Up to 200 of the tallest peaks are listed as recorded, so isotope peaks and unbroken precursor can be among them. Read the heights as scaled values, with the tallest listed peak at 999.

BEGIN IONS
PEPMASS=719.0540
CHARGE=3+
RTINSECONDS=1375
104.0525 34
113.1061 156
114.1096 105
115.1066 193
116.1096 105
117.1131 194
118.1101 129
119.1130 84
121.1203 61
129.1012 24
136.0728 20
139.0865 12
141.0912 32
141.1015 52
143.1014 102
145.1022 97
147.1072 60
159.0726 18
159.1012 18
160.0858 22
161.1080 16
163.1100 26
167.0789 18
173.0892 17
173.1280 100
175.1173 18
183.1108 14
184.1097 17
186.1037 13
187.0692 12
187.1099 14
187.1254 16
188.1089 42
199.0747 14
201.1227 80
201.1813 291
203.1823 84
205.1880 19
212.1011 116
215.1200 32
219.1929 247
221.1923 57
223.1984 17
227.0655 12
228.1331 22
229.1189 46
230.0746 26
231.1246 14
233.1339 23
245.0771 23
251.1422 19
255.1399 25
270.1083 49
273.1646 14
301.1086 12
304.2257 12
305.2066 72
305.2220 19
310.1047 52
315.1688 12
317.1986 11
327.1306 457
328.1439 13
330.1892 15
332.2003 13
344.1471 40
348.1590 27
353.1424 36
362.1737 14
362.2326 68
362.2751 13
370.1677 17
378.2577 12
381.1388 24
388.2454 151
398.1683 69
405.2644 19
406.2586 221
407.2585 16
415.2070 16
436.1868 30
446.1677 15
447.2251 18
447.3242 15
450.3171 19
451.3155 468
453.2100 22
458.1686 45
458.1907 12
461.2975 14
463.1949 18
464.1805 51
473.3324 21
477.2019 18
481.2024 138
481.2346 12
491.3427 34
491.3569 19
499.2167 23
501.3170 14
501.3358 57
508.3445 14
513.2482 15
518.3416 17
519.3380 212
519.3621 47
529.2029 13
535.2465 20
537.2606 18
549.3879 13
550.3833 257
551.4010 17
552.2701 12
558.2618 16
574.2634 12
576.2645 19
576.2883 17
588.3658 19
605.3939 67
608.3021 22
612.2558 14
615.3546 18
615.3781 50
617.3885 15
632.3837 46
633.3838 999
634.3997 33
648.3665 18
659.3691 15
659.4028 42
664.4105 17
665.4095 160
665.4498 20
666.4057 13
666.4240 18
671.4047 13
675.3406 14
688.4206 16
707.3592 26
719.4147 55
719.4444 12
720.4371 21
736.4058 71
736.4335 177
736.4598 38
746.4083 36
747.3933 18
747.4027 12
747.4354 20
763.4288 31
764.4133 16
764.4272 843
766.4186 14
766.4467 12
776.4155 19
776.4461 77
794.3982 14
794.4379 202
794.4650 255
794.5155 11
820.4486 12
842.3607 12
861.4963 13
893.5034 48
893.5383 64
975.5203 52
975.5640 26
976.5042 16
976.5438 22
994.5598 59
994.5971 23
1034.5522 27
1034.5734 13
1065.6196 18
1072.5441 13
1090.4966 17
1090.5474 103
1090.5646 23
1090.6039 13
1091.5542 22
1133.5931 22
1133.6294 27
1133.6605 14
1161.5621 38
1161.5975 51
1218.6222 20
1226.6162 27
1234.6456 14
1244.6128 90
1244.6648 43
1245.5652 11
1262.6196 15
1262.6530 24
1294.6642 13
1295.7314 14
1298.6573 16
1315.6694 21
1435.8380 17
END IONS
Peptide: [iTRAQ8plex]-TINMPNDATVEDVK[iTRAQ8plex]
Match probability: 99%
Mods: an iTRAQ 8-plex tag on the N-terminus and an iTRAQ 8-plex tag on K14; Chemical formula: C78[13C]14H155N23[15N]2O31S; Precursor mass error: -2.3 ppm; Backbone bonds with an ion: 13 of 13; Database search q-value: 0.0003; Neutral mass: 2154.140 Da; Residues the ladder does not order: none
Peak identities: imm. M = 104.0525; reporter ion = 113.1061; reporter ion = 114.1096; reporter ion = 115.1066; reporter ion = 116.1096; reporter ion = 117.1131; reporter ion = 118.1101; reporter ion = 119.1130; reporter ion = 121.1203; int. TV-CO = 173.1280; int. TV-H2O = 183.1108; int. DA = 187.0692; int. TV = 201.1227; int. PN = 212.1011; int. ED-H2O = 227.0655; int. IN = 228.1331; int. VE = 229.1189; int. ND = 230.0746; int. ED = 245.0771; int. PND = 327.1306; a1 = 378.2577; int. PNDA = 398.1683; b1 = 406.2586; b1 M+1 = 407.2585; y1 = 451.3155; int. MPND = 458.1686; a2 = 491.3427; int. PNDAT = 499.2167; b2-H2O = 501.3358; b2 = 519.3380; y2 = 550.3833; a3 = 605.3939; b3-H2O = 615.3781; b3 = 633.3838; y3 = 665.4095; a4 = 736.4335; b4-H2O = 746.4083; b4-NH3 = 747.4027; b4 = 764.4272; y4-H2O = 776.4461; y4 = 794.4650; b6 = 975.5203; y6-H2O = 976.5438; y6 = 994.5598; y7 = 1065.6196; b7-H2O = 1072.5441; b7 = 1090.5474; b7 M+1 = 1091.5542; a8 = 1133.5931; b8 = 1161.5975; b9-H2O = 1244.6128; b9 = 1262.6196; y9 = 1294.6642

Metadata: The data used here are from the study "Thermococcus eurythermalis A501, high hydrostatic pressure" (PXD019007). Species: Thermococcus eurythermalis. Sample conditions: strain: A501; material: cells; medium: Thermococcales rich medium; genome: CP008887-CP008888. enzyme=trypsin. Analysis was carried out on TripleTOF 5600.